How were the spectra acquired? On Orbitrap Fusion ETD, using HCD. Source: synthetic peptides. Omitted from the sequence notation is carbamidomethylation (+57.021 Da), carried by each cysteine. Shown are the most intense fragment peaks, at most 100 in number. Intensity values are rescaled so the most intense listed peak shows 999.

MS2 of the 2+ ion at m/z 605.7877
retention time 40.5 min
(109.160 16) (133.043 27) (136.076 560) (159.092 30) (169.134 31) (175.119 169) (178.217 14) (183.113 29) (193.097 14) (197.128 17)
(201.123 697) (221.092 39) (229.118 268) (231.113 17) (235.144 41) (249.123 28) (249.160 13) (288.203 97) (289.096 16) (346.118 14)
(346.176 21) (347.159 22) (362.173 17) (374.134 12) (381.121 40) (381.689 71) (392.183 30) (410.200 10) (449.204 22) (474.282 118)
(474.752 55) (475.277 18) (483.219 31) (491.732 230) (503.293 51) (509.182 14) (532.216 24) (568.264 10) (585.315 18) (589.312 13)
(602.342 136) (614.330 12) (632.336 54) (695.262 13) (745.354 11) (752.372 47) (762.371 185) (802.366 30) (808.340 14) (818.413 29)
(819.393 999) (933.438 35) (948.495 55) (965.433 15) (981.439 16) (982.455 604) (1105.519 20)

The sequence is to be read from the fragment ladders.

Precursor neutral mass is 1209.561 Da (m/z 605.7877, charge state 2+).

From the C-terminus, the y series, with water plus one proton (19.018) as its origin:
y1 175.119: +156.101 = R
y2 288.203: +113.084 = L/I
y3 474.282: +186.079 = W
y4 602.342: +128.060 = Q
y5 762.371: +160.029 = C(+57.02)
y6 819.393: +57.022 = G
y7 982.455: +163.062 = Y
Whole peptide (MH+) minus the last y ion: 228.11 = perhaps D + L/I, or E + V, or M + P (order unknown)

b series read N-terminus first; origin at a proton (1.007):
b2 229.118: +228.111 = perhaps D + L/I, or E + V, or M + P (order unknown)
b3 392.183: +163.065 = Y
b4 449.204: +57.021 = G

Sequence with mass gaps: {228.111}YGCQWLR. Mass does not tell L from I, so L stands for either.

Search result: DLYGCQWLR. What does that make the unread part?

The gap of 228.111 is DL, calculated 228.111.
Its calculated mass is 1209.560 Da, and the precursor gives 1209.561.

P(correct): 0.99
Marked peaks:
133.043  C(cam) immonium
136.076  Y immonium
159.092  W immonium
175.119  y1
193.097  internal YG-CO
201.123  a2
221.092  internal YG
229.118  b2
288.203  y2
289.096  internal CQ
346.118  internal GCQ
381.121  internal YGC
381.689  y5^2+
392.183  b3
410.200  y6^2+
449.204  b4
474.282  y3
475.277  y3 isotope
483.219  y7-NH3^2+
491.732  y7^2+
509.182  internal YGCQ
585.315  y4-NH3
602.342  y4
762.371  y5
802.366  y6-NH3
819.393  y6
965.433  y7-NH3
982.455  y7
Likely co-fragmented peptide: EFDWESQLR, 2+, precursor 605.28. Ions: y4 503.293, y5 632.336, y6 818.413, y7 933.438